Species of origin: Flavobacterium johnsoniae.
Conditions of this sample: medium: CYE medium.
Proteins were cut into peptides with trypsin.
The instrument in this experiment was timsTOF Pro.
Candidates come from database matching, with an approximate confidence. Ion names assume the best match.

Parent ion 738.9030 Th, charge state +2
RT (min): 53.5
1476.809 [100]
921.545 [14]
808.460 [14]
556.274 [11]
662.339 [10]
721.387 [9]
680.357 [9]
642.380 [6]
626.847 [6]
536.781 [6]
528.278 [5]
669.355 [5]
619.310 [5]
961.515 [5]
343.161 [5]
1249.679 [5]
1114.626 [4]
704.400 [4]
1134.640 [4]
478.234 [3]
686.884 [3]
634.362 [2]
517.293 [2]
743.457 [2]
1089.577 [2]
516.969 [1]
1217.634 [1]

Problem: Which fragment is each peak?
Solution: p = 1476.81 | y8 = 921.55 | y7 = 808.46 | b5 = 556.27 | y6-H2O = 662.34 | y6 = 680.36 | a5 = 528.28 | b6 = 669.36 | b3 = 343.16 | y11 = 1249.68 | y10 = 1134.64 | y5 = 517.29 | b9 = 1089.58

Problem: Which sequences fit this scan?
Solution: NLDNVIKYEGIAK - firm

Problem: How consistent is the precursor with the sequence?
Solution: Calculated m/z: 738.9065; error: -4.7 ppm.